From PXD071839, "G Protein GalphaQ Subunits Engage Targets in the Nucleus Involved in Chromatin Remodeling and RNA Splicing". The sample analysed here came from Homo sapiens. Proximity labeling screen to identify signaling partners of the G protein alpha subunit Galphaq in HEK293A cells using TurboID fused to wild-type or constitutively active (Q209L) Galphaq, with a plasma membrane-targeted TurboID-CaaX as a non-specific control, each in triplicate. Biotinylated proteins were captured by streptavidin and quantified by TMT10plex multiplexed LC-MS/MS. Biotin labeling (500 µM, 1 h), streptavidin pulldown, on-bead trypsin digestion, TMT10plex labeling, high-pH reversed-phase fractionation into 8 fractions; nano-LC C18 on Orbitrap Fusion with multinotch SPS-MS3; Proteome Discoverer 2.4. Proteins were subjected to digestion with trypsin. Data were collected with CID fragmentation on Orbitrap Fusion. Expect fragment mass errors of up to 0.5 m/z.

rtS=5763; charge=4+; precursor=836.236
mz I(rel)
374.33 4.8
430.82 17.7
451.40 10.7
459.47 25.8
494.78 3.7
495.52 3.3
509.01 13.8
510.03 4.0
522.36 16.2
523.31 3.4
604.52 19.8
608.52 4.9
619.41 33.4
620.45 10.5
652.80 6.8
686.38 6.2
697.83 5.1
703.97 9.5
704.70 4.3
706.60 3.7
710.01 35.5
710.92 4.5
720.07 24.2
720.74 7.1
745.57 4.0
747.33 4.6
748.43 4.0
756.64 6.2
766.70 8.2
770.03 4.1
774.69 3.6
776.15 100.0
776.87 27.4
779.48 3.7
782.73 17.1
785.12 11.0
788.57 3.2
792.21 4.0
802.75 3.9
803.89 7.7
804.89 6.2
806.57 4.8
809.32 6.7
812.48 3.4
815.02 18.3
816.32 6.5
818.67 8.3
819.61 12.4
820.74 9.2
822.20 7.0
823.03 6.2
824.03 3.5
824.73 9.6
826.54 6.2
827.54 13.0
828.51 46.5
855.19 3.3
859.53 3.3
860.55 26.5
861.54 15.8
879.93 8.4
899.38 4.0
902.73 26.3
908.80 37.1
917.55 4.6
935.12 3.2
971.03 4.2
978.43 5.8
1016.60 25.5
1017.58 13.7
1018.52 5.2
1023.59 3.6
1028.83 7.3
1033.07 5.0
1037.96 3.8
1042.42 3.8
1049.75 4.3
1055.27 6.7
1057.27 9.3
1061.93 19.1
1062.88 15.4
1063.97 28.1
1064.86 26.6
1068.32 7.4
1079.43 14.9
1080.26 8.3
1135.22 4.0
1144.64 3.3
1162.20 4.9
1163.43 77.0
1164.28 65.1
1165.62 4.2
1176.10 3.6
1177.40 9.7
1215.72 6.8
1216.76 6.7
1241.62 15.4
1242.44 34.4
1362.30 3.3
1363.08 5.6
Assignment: [TMTpro]-K[TMTpro]LELDGEK[TMTpro]ETAPEEPGSPAK[TMTpro] [high]
PTMs: a TMTpro tag on the N-terminus, a TMTpro tag on K1, a TMTpro tag on K8 and a TMTpro tag on K20
Chemical formula: C123[13C]28H249N27[15N]8O47
Monoisotopic mass: 3340.8872 Da
Intensity explained: 27%
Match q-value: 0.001
From protein: Beta-adducin (ADD2, P35612)
Residues: 576-595
Peak assignments:
828.51 b14+++
908.80 b17+++
710.01 b11+++
619.41 y3
1063.97 b11++
860.55 y6
604.52 b5++
430.82 y6++
522.36 y2
861.54 y6 isotope
1241.62 b14++
451.40 y1
620.45 y3 isotope
1177.40 b13++
1068.32 y15++
1215.72 y9
523.31 y2 isotope
1362.30 b17++